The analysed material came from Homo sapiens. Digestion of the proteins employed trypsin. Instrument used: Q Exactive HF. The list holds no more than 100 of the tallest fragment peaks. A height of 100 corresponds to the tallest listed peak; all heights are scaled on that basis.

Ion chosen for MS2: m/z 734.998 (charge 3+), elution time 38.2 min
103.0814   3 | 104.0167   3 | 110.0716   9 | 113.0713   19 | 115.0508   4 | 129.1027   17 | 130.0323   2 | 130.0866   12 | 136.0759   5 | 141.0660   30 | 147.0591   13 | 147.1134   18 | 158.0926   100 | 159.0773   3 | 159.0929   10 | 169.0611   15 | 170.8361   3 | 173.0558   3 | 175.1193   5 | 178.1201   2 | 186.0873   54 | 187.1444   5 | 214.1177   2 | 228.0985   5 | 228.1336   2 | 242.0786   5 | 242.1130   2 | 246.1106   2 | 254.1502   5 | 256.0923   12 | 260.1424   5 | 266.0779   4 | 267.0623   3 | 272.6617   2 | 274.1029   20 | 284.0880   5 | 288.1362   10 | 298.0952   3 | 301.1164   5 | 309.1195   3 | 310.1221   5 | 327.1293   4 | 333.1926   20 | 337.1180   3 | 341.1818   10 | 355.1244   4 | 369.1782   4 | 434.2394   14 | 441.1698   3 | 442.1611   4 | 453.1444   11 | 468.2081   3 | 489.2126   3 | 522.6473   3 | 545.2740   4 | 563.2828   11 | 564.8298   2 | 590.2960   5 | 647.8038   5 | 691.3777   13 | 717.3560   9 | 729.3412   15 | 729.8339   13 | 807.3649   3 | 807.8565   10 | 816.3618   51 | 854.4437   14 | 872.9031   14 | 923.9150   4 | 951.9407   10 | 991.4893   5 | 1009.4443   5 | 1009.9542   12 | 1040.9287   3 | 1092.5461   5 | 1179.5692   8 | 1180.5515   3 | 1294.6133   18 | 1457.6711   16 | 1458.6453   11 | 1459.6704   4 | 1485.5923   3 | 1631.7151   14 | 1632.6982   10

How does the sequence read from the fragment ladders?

With a charge of 3+, the precursor at m/z 734.998 amounts to 2201.972 Da as a neutral molecule.

y series | from C-terminus | start H2O + H+ (19.018):
y1 147.1134: +128.0956 = K
y2 333.1926: +186.0792 = W
y3 434.2394: +101.0468 = T
y4 563.2828: +129.0434 = E
y5 691.3777: +128.0949 = K
y6 854.4437: +163.0660 = Y
y7 991.4893: +137.0456 = H
y8 1092.5461: +101.0568 = T
y9 1179.5692: +87.0231 = S
y10 1294.6133: +115.0441 = D
y11 1457.6711: +163.0578 = Y
y? 1631.7151: +174.0440 = a stretch that the mass alone does not identify
Delta (MH+ - last y): 571.26 = a stretch that the mass alone does not identify

b series (read from the N-terminus; start 1.007, a proton):
b2 186.0873: +185.0800 = a gap that could be A + N, or G + Q
b3 301.1164: +115.0291 = D

Across the two ladders, b 301.1164 to the complement of y 1631.7151: 271.16 = a stretch that the mass alone does not identify

Putting the steps together: {185.0800}D{271.16}{174.0440}YDSTHYKETWK. This is not a full sequence.

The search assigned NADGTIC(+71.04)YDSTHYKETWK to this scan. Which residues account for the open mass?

185.0800 = NA (calculated 185.080)
271.16 = GTI (calculated 271.153)
174.0440 = C(+71.04) (calculated 174.046)
Its calculated mass is 2201.969 Da, and the precursor gives 2201.972.

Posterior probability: 90%
Peak identities: H immonium 110.0716; y1-H2O 129.1027; y1-NH3 130.0866; Y immonium 136.0759; internal GT-H2O 141.0660; y1 147.1134; a2 158.0926; internal GT 159.0773; W immonium 159.0929; b2-NH3 169.0611; internal DG 173.0558; b2 186.0873; internal DGT-H2O 256.0923; internal IC(+71.04)-CO 260.1424; internal DGT 274.1029; b3-NH3 284.0880; internal IC(+71.04) 288.1362; b3 301.1164; y2 333.1926; y3 434.2394; b5-H2O 441.1698; b5-NH3 442.1611; internal C(+71.04)YD 453.1444; internal STHY 489.2126; y4-H2O 545.2740; y4 563.2828; y9^2+ 590.2960; y10^2+ 647.8038; y5 691.3777; y11^2+ 729.3412; y12-H2O^2+ 807.3649; y12-NH3^2+ 807.8565; y12^2+ 816.3618; y6 854.4437; y13^2+ 872.9031; y15^2+ 951.9407; y7 991.4893; y16^2+ 1009.4443; y8 1092.5461; y9 1179.5692; y10 1294.6133; y11 1457.6711; y12 1631.7151